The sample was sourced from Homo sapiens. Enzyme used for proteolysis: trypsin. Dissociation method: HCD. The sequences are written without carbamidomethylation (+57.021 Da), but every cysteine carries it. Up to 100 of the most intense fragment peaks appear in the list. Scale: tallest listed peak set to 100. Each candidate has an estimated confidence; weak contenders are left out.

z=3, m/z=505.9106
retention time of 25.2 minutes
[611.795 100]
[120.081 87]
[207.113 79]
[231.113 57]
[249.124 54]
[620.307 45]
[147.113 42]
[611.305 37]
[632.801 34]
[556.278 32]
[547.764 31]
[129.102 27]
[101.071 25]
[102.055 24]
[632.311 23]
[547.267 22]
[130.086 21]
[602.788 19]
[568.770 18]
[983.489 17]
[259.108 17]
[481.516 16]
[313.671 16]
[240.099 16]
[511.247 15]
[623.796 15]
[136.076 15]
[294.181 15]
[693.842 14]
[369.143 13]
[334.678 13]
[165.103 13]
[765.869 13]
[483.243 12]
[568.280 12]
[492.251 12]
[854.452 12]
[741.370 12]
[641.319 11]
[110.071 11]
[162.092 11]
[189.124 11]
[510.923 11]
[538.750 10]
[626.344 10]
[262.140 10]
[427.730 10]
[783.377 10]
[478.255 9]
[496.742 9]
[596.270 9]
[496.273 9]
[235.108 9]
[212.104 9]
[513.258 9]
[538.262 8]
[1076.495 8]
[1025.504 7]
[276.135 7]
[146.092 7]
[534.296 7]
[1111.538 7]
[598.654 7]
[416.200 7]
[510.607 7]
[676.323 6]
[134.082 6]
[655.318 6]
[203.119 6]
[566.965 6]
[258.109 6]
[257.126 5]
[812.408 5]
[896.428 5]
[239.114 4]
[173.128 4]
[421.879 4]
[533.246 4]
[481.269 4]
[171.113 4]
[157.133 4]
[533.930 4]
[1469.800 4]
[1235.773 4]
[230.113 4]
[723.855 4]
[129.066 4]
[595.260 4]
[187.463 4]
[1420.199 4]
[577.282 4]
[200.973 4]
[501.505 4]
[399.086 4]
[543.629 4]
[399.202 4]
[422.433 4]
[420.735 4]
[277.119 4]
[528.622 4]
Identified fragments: 147.11 y1, 262.14 y2, 399.20 y3, 626.34 y5, 313.67 y5++, 741.37 y6, 854.45 y7, 427.73 y7++, 983.49 y8, 492.25 y8++, 1111.54 y9, 556.28 y9++, 620.31 y10++, 693.84 y11++, 277.12 b2, 533.25 b4, 129.10 y1-H2O, 130.09 y1-NH3, 483.24 y8-H2O++, 547.27 y9-H2O++, 547.76 y9-NH3++, 611.31 y10-H2O++, 611.80 y10-NH3++, 259.11 b2-H2O, 102.06 a1, 249.12 a2, 230.11 int QE-CO, 240.10 int QE-H2O, 257.13 int QQ, 258.11 int QE, 276.14 int FQ, 101.07 immonium Q, 110.07 immonium H, 120.08 immonium F
Shortlist:
1) (ac)-SFQQELDARHDK (0.99)
Formula: C64H98N20O23; Bonds covered: 10 of 11; Source protein: Translin-associated protein X (TSNAX, Q99598); Species: Homo sapiens; Residues whose order the peaks leave open: A8-R9